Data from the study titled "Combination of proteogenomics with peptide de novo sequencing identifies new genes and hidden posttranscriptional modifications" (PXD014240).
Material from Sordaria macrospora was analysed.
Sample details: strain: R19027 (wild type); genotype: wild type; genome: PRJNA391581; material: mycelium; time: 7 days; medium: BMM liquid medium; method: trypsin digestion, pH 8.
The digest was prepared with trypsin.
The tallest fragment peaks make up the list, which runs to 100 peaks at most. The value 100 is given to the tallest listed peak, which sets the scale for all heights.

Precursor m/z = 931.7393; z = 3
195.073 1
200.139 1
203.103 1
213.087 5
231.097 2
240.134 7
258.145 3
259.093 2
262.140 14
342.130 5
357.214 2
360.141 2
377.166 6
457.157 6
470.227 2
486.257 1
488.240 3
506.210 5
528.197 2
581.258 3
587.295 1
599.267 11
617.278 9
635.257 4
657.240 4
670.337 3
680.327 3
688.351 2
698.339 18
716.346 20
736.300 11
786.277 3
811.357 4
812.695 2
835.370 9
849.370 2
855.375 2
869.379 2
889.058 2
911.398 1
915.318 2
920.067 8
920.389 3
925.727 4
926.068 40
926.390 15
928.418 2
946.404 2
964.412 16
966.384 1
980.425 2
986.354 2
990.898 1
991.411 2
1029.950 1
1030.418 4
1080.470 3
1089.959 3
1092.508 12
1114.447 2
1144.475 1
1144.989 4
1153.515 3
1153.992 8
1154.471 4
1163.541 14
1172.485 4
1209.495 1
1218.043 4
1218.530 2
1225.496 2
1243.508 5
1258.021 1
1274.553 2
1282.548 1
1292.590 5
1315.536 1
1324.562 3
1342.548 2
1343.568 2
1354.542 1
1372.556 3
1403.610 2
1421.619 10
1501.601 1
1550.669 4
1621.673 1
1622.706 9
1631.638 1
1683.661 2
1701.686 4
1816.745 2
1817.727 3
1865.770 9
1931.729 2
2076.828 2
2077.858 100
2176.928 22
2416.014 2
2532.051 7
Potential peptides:
#1 ETEKEVPDEDAEEEAKEVTEEDDK [high, 99%]
Formula: C113H177N27O55 | Precursor error: +2.8 ppm | Intensity explained: 79% | Bonds covered: 20 of 23 | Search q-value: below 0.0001 | Protein match: Histidine kinase/HSP90-like ATPase domain-containing protein (SMACR_04445, A0A8S8ZWW4) | Neutral mass: 2792.196 Da
Peak labels: [(262.14, "y2"), (377.17, "y3"), (506.21, "y4"), (635.26, "y5"), (736.30, "y6"), (835.37, "y7"), (964.41, "y8"), (1092.51, "y9"), (1163.54, "y10"), (1292.59, "y11"), (1421.62, "y12"), (1550.67, "y13"), (811.36, "y14 2+"), (1865.77, "y16"), (990.90, "y17 2+"), (2077.86, "y18"), (2176.93, "y19"), (231.10, "b2"), (360.14, "b3"), (488.24, "b4"), (617.28, "b5"), (716.35, "b6"), (928.42, "b8"), (1172.49, "b10"), (1372.56, "b12"), (1501.60, "b13"), (1701.69, "b15"), (2532.05, "b22"), (946.40, "y8-H2O"), (1274.55, "y11-H2O"), (1403.61, "y12-H2O"), (1030.42, "y18-H2O 2+"), (1080.47, "y19-NH3 2+"), (1144.48, "y20-H2O 2+"), (1144.99, "y20-NH3 2+"), (2416.01, "y21-H2O"), (213.09, "b2-H2O"), (342.13, "b3-H2O"), (470.23, "b4-H2O"), (599.27, "b5-H2O"), (698.34, "b6-H2O"), (911.40, "b8-NH3"), (1154.47, "b10-H2O"), (1354.54, "b12-H2O"), (1683.66, "b15-H2O"), (1258.02, "b22-NH3 2+"), (1315.54, "b23-NH3 2+"), (203.10, "a2"), (688.35, "a6"), (925.73, "precursor-H2O 3+"), (926.07, "precursor-NH3 3+"), (200.14, "int. AK"), (240.13, "int. EK-H2O"), (258.15, "int. EK"), (259.09, "int. EE"), (357.21, "int. KEV"), (457.16, "int. PDED"), (486.26, "int. EKEV"), (528.20, "int. PDEDA"), (657.24, "int. PDEDAE")]